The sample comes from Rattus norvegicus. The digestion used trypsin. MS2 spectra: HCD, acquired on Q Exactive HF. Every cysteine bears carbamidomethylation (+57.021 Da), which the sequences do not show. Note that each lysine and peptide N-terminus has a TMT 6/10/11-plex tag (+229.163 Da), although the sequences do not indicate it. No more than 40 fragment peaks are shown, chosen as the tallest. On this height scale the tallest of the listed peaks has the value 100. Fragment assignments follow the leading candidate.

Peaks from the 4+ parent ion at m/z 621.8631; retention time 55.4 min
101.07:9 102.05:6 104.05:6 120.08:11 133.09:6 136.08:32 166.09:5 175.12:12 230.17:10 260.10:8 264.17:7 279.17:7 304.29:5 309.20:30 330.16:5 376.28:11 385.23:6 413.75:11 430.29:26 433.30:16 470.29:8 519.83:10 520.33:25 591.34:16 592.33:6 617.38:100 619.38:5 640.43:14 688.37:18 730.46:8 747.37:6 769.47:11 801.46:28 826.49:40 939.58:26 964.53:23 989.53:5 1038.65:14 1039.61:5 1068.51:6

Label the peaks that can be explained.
[(101.07, "immonium Q"), (102.05, "immonium E"), (104.05, "immonium M"), (230.17, "cleaved tag"), (260.10, "internal-MQ"), (309.20, "y4(2+)"), (330.16, "internal-SEL"), (376.28, "y1"), (430.29, "b2"), (433.30, "y2"), (520.33, "y3"), (617.38, "y4"), (640.43, "b4"), (730.46, "y5"), (769.47, "b5"), (826.49, "b6"), (939.58, "b7"), (1038.65, "b8")]

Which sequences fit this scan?
SIPLEGLVQSELMQLPSGK
Reliability: 0.99